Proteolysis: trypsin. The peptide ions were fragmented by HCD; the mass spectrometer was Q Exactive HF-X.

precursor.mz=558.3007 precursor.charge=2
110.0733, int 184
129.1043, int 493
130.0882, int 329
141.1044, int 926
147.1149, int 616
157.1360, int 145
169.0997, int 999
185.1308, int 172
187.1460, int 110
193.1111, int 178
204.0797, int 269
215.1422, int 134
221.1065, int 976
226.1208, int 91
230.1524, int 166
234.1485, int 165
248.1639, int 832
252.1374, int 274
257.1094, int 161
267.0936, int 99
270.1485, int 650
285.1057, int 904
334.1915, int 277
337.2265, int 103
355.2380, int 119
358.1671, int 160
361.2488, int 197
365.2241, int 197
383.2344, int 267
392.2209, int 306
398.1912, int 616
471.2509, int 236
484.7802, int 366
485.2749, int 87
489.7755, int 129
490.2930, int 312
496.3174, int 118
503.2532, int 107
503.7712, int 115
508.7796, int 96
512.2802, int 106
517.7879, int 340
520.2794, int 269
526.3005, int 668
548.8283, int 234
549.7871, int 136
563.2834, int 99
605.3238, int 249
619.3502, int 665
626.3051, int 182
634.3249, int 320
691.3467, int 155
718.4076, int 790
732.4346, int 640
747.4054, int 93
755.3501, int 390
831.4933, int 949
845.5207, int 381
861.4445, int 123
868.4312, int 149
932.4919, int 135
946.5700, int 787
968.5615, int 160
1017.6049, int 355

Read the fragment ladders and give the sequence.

Precursor m/z 558.3007, charge 2+, neutral mass 1114.587 Da.

The y ions, taken from the C-terminus, build up from water plus a proton (19.018):
y1 147.1149: +128.0971 = K
y2 248.1639: +101.0490 = T
y3 361.2488: +113.0849 = L/I
y4 490.2930: +129.0442 = E
y5 605.3238: +115.0308 = D
y6 718.4076: +113.0838 = L/I
y7 831.4933: +113.0857 = L/I
y8 968.5615: +137.0682 = H
Subtract the last y ion from the whole peptide (MH+): 147.03 = M(+15.99)

Starting from a proton (1.007), the b series reads from the N-terminus:
b2 285.1057: +284.0984 = possibly H + M(+15.99) (order not shown)
b3 398.1912: +113.0855 = L/I
b5 626.3051: +228.1139 = possibly D + L/I, or E + V (order not shown)
b6 755.3501: +129.0450 = E
b7 868.4312: +113.0811 = L/I
Difference between MH+ less water and the last b ion: 229.15 = possibly K + T (order not shown)

Answer: the peptide is M[Oxidation]HILDEITK, with calculated mass 1114.569 Da. Caveat: nothing in these steps tells L from I.

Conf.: 99%
Annotated peaks:
y1: 147.11
y2: 248.16
y3: 361.25
y4: 490.29
y5: 605.32
y6: 718.41
y7: 831.49
y8: 968.56
y8²⁺: 484.78
b2: 285.11
b3: 398.19
b5: 626.31
b6: 755.35
b7: 868.43
y1-H2O: 129.10
y1-NH3: 130.09
y2-H2O: 230.15
b2-CH4SO: 221.11
b2-H2O: 267.09
b3-CH4SO: 334.19
b6-CH4SO: 691.35
a2: 257.11
parent-CH4SO²⁺: 526.30
parent-NH3²⁺: 549.79
int. LDE: 358.17
int. ILDE: 471.25
Imm-H: 110.07
Looks chimeric with: ALANIAESATR, charge 2, m/z 558.81; its peaks: b2 185.13, y5 563.28, y6 634.32, y7 747.41, y9 932.49